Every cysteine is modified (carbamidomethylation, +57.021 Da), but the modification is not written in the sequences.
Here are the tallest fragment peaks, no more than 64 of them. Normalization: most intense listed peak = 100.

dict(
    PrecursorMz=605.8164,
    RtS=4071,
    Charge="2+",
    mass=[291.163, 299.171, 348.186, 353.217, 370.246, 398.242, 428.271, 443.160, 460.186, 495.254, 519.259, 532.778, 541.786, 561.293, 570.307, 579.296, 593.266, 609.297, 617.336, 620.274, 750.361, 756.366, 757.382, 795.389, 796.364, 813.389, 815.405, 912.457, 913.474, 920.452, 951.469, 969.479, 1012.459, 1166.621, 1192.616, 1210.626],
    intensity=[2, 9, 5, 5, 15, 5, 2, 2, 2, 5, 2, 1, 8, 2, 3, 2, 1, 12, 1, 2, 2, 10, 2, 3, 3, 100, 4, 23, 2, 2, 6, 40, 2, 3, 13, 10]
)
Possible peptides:
- AGLGVGFNFGGSK	99%
Modified residues: none
Formula: C55H83N15O16
Calculated monoisotopic mass: 1209.6142 Da
Error: +3.3 ppm
Share of listed intensity explained: 83%
Cleavages seen: 9 of 12
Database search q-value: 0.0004
Measured neutral mass: 1209.618 Da
Order taken from the database: A1-G2, G11-K13
Ions assigned: 813.389 y8, 969.479 y10, 912.457 y9, 370.246 a5, 609.297 y6, 1210.626 prec, 756.366 y7, 299.171 b4, 541.786 y11++, 951.469 y10-H2O, 348.186 y4, 398.242 b5, 495.254 y5, 796.364 y8-NH3, 291.163 y3, 920.452 b10, 561.293 y12-H2O++, 532.778 y11-H2O++

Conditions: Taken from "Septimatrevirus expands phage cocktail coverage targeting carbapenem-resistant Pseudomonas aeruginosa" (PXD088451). Peptides were generated by digestion with trypsin. Tandem mass spectra were obtained on timsTOF HT.